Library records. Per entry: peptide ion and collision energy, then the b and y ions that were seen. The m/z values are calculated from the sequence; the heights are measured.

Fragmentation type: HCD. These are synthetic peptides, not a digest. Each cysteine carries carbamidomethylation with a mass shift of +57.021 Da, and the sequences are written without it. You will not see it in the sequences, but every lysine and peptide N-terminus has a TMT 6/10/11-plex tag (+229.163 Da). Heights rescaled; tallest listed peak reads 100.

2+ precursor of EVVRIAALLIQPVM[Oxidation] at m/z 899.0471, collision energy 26
166.05 / 9% y1
265.12 / 5% y2
359.21 / 2% b1
362.17 / 100% y3
458.28 / 1% b2
490.23 / 18% y4
557.35 / 1% b3
597.89 / 4% b9^2
603.32 / 4% y5
654.43 / 7% b10^2
716.40 / 7% y6
718.46 / 73% b11^2
766.99 / 8% b12^2
816.52 / 51% b13^2
826.53 / 2% b5
829.49 / 2% y7
897.57 / 3% b6
968.61 / 3% b7
1081.69 / 8% b8
1194.78 / 7% b9
1307.86 / 12% b10
1435.92 / 31% b11

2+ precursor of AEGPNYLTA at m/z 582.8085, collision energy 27
191.10 / 55% y2
301.21 / 2% b1
304.19 / 4% y3
430.25 / 6% b2
487.27 / 8% b3
698.37 / 92% b5
861.43 / 100% b6
974.51 / 54% b7

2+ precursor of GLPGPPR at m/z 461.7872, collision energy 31
175.12 / 13% y1
272.17 / 1% y2
287.19 / 12% b1
369.22 / 4% y3
400.28 / 44% b2
426.25 / 2% y4
523.30 / 44% y5
554.35 / 100% b4
636.38 / 5% y6
651.40 / 7% b5